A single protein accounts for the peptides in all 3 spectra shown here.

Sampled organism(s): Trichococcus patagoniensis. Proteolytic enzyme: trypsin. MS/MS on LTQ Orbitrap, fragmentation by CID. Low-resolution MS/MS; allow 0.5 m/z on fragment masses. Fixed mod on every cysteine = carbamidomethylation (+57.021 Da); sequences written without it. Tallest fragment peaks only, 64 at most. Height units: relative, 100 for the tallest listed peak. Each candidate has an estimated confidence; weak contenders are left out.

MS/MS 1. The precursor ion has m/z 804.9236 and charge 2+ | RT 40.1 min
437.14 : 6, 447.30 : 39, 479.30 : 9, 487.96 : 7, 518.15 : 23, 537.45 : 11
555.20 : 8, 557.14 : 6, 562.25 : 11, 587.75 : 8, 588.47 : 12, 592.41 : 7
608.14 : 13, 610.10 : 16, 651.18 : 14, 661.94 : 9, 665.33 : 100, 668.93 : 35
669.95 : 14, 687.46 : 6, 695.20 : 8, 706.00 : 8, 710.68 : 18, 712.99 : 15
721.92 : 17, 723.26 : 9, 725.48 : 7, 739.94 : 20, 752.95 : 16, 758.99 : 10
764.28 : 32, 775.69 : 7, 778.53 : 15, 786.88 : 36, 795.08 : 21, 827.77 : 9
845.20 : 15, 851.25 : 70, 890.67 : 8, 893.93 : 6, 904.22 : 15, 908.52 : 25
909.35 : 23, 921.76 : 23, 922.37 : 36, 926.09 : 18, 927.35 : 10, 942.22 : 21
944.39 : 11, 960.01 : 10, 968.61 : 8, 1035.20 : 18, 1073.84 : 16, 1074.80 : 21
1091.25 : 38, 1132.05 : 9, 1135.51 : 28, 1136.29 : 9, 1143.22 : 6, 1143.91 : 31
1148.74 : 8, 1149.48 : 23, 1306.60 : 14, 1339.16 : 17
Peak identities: 447.30 -> y4 | 518.15 -> y5 | 665.33 -> y6 | 764.28 -> y7 | 851.25 -> y8 | 922.37 -> y9 | 1035.20 -> y10 | 1149.48 -> y11 | 687.46 -> b7 | 845.20 -> b9 | 944.39 -> b10 | 1091.25 -> b11 | 557.14 -> b6-NH3 | 927.35 -> b10-NH3
Putative IDs:
1. STISANLASVFADQGK, probability 99%

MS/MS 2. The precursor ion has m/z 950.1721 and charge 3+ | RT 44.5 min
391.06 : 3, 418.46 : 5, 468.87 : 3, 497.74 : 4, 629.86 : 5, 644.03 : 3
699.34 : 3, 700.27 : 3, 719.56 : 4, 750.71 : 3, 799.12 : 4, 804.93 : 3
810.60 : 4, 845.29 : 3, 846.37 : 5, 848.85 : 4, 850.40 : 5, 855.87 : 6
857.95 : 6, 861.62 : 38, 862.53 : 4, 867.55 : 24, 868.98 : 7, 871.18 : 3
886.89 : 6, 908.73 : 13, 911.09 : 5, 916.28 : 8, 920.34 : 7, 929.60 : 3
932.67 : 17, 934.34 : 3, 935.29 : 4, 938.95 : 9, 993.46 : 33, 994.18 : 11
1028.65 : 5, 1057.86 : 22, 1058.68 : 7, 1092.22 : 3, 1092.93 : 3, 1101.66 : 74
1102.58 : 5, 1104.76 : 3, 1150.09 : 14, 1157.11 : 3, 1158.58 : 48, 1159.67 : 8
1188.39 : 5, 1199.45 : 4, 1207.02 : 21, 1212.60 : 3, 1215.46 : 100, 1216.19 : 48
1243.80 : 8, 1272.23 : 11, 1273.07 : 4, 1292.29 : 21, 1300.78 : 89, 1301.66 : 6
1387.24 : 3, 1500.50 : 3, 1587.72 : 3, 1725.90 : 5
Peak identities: 1199.45 -> y11 | 857.95 -> y16(2+) | 908.73 -> y17(2+) | 993.46 -> y19(2+) | 1057.86 -> y20(2+) | 1101.66 -> y21(2+) | 1158.58 -> y22(2+) | 1215.46 -> y23(2+) | 1272.23 -> y24(2+) | 1300.78 -> y25(2+) | 867.55 -> y25(3+) | 920.34 -> b9 | 861.62 -> y25-H2O(3+) | 845.29 -> b8-H2O | 846.37 -> b8-NH3 | 1150.09 -> y22-NH3(2+) or y22-H2O(2+) | 1207.02 -> y23-H2O(2+) or y23-NH3(2+)
Putative IDs:
1. TFGLNNSEGLTTLLTSPDKEAADVINK, probability 90%

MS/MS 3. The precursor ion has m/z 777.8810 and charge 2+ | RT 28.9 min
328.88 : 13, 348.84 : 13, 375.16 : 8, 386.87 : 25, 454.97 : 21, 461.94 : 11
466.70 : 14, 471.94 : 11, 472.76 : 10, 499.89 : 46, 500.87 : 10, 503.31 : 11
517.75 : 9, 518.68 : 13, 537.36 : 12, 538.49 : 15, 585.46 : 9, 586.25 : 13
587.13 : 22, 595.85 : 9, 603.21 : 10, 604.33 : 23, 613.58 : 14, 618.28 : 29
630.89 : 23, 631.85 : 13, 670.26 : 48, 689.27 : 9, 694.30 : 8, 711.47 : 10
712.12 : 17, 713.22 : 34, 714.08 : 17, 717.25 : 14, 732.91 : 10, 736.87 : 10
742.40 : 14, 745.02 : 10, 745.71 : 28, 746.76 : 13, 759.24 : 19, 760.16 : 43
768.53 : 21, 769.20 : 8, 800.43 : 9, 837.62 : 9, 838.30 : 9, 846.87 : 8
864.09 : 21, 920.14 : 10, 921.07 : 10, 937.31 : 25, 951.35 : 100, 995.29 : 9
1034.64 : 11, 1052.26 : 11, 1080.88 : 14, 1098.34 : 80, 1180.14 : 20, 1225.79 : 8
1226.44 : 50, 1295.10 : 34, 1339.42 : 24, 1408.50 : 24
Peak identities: 375.16 -> y3 | 503.31 -> y4 | 618.28 -> y5 | 717.25 -> y6 | 864.09 -> y7 | 951.35 -> y8 | 1098.34 -> y9 | 1226.44 -> y10 | 1339.42 -> y11 | 670.26 -> y11(2+) | 328.88 -> b3 | 604.33 -> b5 | 838.30 -> b7 | 937.31 -> b8 | 1052.26 -> b9 | 1408.50 -> b12 | 586.25 -> b5-H2O | 587.13 -> b5-NH3
Putative IDs:
1. TNIQFSM[Oxidation]VDQDLK, probability 99%

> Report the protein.
Tyrosine-protein kinase CpsD (C8U37_102132, A0A2T5IQE0).

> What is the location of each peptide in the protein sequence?
TNIQFSMVDQDLK (41-53), STISANLASVFADQGK (67-82), TFGLNNSEGLTTLLTSPDKEAADVINK (99-125).

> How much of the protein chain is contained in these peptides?
The protein has 252 residues and they cover 56 of them (22%).